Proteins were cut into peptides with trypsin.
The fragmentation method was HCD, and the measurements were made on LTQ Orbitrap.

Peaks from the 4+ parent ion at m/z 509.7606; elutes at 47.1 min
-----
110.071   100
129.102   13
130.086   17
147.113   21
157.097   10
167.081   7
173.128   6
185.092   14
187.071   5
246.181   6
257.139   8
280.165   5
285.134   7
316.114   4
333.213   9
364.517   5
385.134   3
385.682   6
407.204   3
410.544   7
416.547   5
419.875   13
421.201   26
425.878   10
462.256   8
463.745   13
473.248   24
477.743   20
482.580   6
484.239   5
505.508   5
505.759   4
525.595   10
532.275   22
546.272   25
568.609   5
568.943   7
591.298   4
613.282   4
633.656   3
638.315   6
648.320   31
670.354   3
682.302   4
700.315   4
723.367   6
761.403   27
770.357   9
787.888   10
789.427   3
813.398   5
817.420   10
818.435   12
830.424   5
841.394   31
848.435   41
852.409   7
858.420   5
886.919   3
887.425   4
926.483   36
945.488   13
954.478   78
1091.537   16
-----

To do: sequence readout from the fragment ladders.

The precursor has m/z 509.7606 and charge 4+, which gives a neutral mass of 2035.013 Da.

In the y series, reading runs from the C-terminus and begins at water plus a proton (19.018):
y1 147.113: +128.095 = K
y2 246.181: +99.068 = V
y3 333.213: +87.032 = S
y4 462.256: +129.043 = E
y5 591.298: +129.042 = E
y6 648.320: +57.022 = G
y7 761.403: +113.083 = L/I
y8 848.435: +87.032 = S
y9 945.488: +97.053 = P
Interval from the last y ion to the full peptide (MH+): 1090.53 = a gap of unknown composition

b ladder, starting at 1.007 for a proton, read from the N-terminus:
b2 285.134: +284.127 = a gap that could be F + H
b? 770.357: +485.223 = a gap of unknown composition
b? 841.394: +71.037 = A
b? 954.478: +113.084 = L/I
b? 1091.537: +137.059 = H

Result: (284.127 Da)(485.223 Da)ALHPSLGEESVK, incomplete where a mass is shown. Any L could be I.

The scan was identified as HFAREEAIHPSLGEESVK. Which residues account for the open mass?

Gap 284.127 -> HF (284.127)
Gap 485.223 -> AREE (485.223)
Whole peptide: calculated 2035.012 Da, measured 2035.013.

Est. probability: 0.99
Matched peaks: 110.07 imm(H), 954.48 b8, 848.44 y8, 926.48 a8, 648.32 y6, 841.39 b7, 761.40 y7, 421.20 b7++, 546.27 b9++, 473.25 y9++, 147.11 y1, 477.74 b8++, 130.09 y1-NH3, 1091.54 b9, 185.09 int. PS, 945.49 y9, 129.10 y1-H2O, 425.88 b11+++, 157.10 int. PS-CO, 525.60 b14+++, 787.89 b14++, 770.36 b6, 333.21 y3, 462.26 y4, 257.14 a2, 852.41 b15++, 568.94 b15+++ M+1, 285.13 b2, 167.08 int. PS-H2O, 482.58 b13+++, 638.32 b11++, 723.37 b13++, 385.68 b6++, 246.18 y2, 813.40 a7, 484.24 int. PSLGE, 364.52 b9+++, 187.07 int. GE, 505.51 prec-NH3++++, 568.61 b15+++, 830.42 y8-H2O, 887.43 b16-H2O++ M+1, 613.28 int. PSLGEE, 505.76 prec-NH3++++ M+1, 591.30 y5, 316.11 int. GEE, 633.66 y17+++, 886.92 b16-H2O++